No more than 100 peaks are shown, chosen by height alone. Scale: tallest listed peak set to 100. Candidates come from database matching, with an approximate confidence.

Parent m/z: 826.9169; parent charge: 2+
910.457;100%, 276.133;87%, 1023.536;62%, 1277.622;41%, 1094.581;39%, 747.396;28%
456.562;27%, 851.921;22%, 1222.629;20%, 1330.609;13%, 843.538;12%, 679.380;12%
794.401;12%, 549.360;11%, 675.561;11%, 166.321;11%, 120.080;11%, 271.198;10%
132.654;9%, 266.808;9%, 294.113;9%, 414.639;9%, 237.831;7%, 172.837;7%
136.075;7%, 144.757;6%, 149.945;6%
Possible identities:
- FGPEQALYATAESLR | 90%
Mods: none
Precursor error: -0.8 ppm
Measured neutral mass: 1651.819 Da
Annotation: 910.457: y8 | 1023.536: y9 | 1094.581: y10 | 747.396: y7 | 1222.629: y11 | 120.080: imm F | 136.075: imm Y

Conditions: Species sampled: Arabidopsis thaliana. Sample details: strain: Col-0; extract: anti-YFP co-immunoprecipitate. Enzyme used for proteolysis: trypsin. The data come from Q Exactive. The peak lists were processed by MaxQuant, which moves fragments of known charge to their 1+ m/z.